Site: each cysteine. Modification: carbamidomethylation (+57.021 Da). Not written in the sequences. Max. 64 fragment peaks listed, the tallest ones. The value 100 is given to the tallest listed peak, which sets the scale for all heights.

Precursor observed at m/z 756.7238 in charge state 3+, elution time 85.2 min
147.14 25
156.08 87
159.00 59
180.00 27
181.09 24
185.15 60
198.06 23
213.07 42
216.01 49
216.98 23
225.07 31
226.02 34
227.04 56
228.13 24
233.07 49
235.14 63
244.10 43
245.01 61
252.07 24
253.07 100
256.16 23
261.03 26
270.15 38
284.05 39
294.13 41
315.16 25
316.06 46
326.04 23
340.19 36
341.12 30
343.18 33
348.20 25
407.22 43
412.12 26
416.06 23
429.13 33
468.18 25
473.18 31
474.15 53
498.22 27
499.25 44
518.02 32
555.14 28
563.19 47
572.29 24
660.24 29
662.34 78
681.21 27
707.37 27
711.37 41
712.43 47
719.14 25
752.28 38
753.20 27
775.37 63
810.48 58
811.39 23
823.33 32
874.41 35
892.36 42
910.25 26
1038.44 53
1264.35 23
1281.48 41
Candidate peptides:
- YPSFADAASQADGLVIVGVLM(+15.99)K (confidence 98%)
Modifications: oxidation on M21; Calculated monoisotopic mass: 2267.1508 Da; Precursor mass error: -0.5 ppm; Intensity explained: 30%; Bonds covered: 16 of 21; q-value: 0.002; Order not fixed by the main ion series: Y1-P2, F4-D6, D12-G13, G18-V19
Peak identities: 147.14 y1, 233.07 a2, 261.03 b2, 294.13 y2, 348.20 b3, 407.22 y3, 412.12 b8 2+, 555.14 b11 2+, 563.19 y5, 662.34 y6, 681.21 b6, 752.28 b7, 775.37 y7, 823.33 b8, 874.41 y8, 892.36 b9-H2O, 910.25 b9, 1038.44 b10, 1281.48 b13

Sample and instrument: The peptides result from digestion with trypsin. Fragmentation type: HCD. MS2 resolution: low (0.5 m/z tolerance).